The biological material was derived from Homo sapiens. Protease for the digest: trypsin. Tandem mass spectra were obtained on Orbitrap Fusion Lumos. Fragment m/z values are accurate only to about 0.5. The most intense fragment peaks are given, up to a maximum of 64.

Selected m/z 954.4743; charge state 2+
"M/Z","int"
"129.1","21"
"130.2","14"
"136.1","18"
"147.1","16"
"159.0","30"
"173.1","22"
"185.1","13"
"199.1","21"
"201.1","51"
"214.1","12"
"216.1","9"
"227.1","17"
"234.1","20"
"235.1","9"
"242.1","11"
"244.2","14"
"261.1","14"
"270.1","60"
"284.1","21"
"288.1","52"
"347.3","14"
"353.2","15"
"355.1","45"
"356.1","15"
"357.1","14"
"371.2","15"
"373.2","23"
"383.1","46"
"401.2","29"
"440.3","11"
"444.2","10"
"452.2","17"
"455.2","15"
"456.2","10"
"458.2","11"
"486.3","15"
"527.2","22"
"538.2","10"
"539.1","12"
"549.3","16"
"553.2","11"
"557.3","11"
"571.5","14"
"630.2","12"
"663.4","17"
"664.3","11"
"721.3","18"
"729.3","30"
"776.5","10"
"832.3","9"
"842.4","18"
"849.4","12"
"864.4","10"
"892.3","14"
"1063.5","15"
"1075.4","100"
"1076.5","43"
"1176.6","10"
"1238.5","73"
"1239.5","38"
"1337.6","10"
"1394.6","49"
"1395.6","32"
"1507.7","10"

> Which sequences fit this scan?
AESLIGVYPEQGDCVISK
Confidence in the match: very high

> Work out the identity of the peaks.
1075.4 = y10; 1238.5 = y11; 270.1 = b3-H2O; 288.1 = b3; 201.1 = b2; 1394.6 = y13; 383.1 = b4-H2O; 1076.5 = y10 13C; 1239.5 = y11 13C; 1395.6 = y13 13C; 401.2 = b4; 373.2 = a4; 173.1 = a2; 129.1 = y1-H2O; 234.1 = y2; 136.1 = imm(Y); 721.3 = y7; 147.1 = y1; 549.3 = y5; 486.3 = a5; 347.3 = y3; 849.4 = y8; 664.3 = y6; 553.2 = b6-H2O; 1507.7 = y14; 538.2 = y10^2+; 1337.6 = y12; 832.3 = y8-NH3; 216.1 = y2-H2O

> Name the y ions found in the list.
y1, y2, y3, y5, y6, y7, y8, y10, y11, y12, y13 and y14.